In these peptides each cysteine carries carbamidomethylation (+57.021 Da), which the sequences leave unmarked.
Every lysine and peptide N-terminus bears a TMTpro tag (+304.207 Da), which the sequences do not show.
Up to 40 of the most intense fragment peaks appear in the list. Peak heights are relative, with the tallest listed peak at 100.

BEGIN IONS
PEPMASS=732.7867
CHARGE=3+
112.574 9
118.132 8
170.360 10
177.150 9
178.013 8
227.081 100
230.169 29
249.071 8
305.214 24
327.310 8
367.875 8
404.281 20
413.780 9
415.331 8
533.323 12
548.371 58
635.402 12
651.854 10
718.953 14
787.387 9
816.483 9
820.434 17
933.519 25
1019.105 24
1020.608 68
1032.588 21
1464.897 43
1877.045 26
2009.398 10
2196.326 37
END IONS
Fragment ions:
548.371  y(2) +PK
635.402  y(3) +S
404.281  b(1) +V
533.323  b(2) +E
820.434  b(5) +GTE
933.519  b(6) +I
1032.588  b(7) +V
1464.897  b(8) +K
816.483  b(10)-17(2+)
2196.326  precursor
305.214  whole tag
Interpretation: VEGTEIVKPSPK
Confidence: 99%
Mods: only the fixed ones | Molecular formula: C81[13C]21H173N17[15N]6O28 | Calculated mass: 2195.3347 Da | Mass error: +1.6 ppm | Share of listed intensity explained: 42% | Bonds covered: 8 of 11 | Species: Rattus norvegicus

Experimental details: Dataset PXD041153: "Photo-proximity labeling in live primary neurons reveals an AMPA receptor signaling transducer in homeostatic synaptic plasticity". This one is from Rattus norvegicus. Sample conditions: material: primary neurons. Enzyme used for proteolysis: trypsin. Mass spectrometer: Orbitrap Exploris 480. Multiply charged fragments may be listed at their singly charged m/z, since the data were charge-deconvoluted.